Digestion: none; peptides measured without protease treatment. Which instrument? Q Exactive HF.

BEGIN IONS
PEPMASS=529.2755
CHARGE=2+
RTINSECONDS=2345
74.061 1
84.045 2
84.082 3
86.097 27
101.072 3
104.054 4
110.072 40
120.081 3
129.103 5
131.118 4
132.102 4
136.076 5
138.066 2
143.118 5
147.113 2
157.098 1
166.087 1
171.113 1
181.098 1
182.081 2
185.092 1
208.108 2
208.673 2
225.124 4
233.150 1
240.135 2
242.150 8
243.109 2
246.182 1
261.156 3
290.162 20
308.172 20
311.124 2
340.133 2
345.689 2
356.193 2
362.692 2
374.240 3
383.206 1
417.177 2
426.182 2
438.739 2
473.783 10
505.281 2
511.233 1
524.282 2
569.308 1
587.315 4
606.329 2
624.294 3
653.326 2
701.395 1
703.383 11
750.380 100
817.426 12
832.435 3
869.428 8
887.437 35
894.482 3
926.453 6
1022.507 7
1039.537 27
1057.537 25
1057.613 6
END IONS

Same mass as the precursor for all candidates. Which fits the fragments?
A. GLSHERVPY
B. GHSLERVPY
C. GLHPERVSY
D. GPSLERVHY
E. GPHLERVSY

Final answer: C, GLHPERVSY.

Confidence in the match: 99%
Peaks accounted for:
- y1, 182.081
- y4, 524.282
- y5, 653.326
- y6, 750.380
- y7, 887.437
- b2, 171.113
- b3, 308.172
- b6(2+), 345.689
- b8(2+), 438.739
- y7-H2O, 869.428
- b3-H2O, 290.162
- a2, 143.118
- int PER, 383.206
- int PERVS, 569.308
- imm E-H2O, 84.045
- imm L/I, 86.097
- imm H, 110.072
- imm Y, 136.076
Likely also present: IQNPTMINK (2+, m/z 529.79): y1 147.113, b2 242.150, y2 261.156, b3 356.193, y3 374.240, y4 505.281, y5 606.329, y6 703.383, y7 817.426